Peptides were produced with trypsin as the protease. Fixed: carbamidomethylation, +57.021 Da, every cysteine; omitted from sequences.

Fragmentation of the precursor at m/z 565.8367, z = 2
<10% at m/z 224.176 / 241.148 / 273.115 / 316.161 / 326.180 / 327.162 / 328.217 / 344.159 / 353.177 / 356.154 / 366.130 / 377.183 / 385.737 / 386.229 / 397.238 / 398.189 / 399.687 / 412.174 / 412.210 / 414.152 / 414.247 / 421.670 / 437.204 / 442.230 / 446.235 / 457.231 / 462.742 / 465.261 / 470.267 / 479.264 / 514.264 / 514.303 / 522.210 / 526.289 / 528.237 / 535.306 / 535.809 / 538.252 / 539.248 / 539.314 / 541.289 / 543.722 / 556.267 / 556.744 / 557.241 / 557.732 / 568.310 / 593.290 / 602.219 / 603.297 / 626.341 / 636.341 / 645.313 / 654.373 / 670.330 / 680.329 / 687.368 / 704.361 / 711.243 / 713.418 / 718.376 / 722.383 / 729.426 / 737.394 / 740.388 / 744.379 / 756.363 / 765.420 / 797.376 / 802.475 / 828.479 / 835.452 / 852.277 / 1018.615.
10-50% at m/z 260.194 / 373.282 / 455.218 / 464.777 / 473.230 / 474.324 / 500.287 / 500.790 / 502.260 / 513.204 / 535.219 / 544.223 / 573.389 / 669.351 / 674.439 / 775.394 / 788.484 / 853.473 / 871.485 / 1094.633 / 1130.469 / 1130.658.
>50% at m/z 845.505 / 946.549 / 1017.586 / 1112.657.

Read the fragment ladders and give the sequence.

With m/z 565.8367 and charge 2+, the precursor has a neutral mass of 1129.659 Da.

Here is the y series, read from the C-terminus and starting from water plus a proton (19.018):
y2 260.194: +241.176 = a gap, perhaps K + L/I
y3 373.282: +113.088 = L/I
y4 474.324: +101.042 = T
y5 573.389: +99.065 = V
y6 674.439: +101.050 = T
y7 788.484: +114.045 = N
y8 845.505: +57.021 = G
y9 946.549: +101.044 = T
y10 1017.586: +71.037 = A
Interval from the last y ion to the full peptide (MH+): 113.08 = L/I

For the b series, read from the N-terminus and start from a proton (1.007):
b? 457.231: +456.224 = a stretch of undetermined residues
b? 871.485: +414.254 = a stretch of undetermined residues
Spacing between the final b ion and MH+ minus water: 241.17 = a gap, perhaps K + L/I

These singly charged ions give only part of the sequence: LATGNTVTL(241.176 Da). I and L are not distinguished.

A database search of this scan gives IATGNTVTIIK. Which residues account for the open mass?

Gap 241.176 -> IK (241.179)
Total: 1129.671 Da calculated, 1129.659 Da from the precursor.

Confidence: 0.99
Annotated peaks: 260.194 y2+, 373.282 y3+, 474.324 y4+, 573.389 y5+, 674.439 y6+, 788.484 y7+, 845.505 y8+, 946.549 y9+, 1017.586 y10+, 457.231 b5+, 871.485 b9+, 385.737 y7-H2O++, 386.229 y7-NH3++, 828.479 y8-NH3+, 414.247 y8-H2O++, 464.777 y9-H2O++, 465.261 y9-NH3++, 500.287 y10-H2O++, 500.790 y10-NH3++, 740.388 b8-H2O+, 853.473 b9-H2O+, 273.115 int(TGN)